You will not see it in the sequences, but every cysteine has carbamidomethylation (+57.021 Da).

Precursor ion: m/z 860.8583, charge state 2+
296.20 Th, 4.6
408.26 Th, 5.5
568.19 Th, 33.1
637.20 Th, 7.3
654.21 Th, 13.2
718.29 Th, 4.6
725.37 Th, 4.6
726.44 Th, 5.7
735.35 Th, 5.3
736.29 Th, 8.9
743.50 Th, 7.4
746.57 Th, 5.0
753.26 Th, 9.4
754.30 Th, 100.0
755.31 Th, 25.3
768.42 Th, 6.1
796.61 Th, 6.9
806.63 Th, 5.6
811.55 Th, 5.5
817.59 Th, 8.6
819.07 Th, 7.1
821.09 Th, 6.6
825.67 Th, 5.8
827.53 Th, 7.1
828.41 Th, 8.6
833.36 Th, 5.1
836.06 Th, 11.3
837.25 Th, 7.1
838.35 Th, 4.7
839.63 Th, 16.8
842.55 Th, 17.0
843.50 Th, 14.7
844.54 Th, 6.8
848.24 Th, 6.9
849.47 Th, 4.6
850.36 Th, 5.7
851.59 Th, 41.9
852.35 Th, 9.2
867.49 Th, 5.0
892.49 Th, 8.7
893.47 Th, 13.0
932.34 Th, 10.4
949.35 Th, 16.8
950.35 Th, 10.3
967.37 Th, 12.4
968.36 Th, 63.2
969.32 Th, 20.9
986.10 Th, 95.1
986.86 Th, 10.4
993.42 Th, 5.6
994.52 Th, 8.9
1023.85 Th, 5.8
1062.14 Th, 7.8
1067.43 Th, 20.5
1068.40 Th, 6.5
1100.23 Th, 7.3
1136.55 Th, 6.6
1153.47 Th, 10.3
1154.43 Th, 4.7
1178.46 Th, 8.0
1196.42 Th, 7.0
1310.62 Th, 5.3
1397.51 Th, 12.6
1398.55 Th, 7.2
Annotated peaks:
408.26: y3 +TCK
568.19: y4 +C
754.30: y5 +W
867.49: y6 +I
968.36: y7 +T
1067.43: y8 +V
1196.42: y9 +E
1310.62: y10 +N
654.21: b5
753.26: b6 +V
967.37: b8 +TI
1153.47: b9 +W
850.36: y6-NH3
1178.46: y9-H2O
637.20: b5-NH3
735.35: b6-H2O
949.35: b8-H2O
1136.55: b9-NH3
296.20: a2
736.29: y5-H2O or b6-NH3
1397.51: y11 or b11-NH3
851.59: precursor-H2O++
755.31: y5 13C
969.32: y7 13C
1068.40: y8 13C
1154.43: b9 13C
ID: CYSNEVTIWCTCK
Probability correct: 0.99
Modifications: only the fixed ones
Chemical formula: C72H109N19O24S3
Precursor error: -2.0 ppm
Cleavages seen: 8 of 12
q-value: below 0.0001
Stretches of unproven order: C1-S3, T11-K13

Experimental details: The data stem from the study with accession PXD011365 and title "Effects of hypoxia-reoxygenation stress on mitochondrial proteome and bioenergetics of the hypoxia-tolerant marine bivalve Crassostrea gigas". The specimen is from Magallana gigas. Recorded for this sample: material: gill mitochondria; extract: phosphoprotein-enriched mitochondrial proteins. The protein sample was treated with trypsin for digestion. Expect fragment mass errors of up to 0.5 m/z.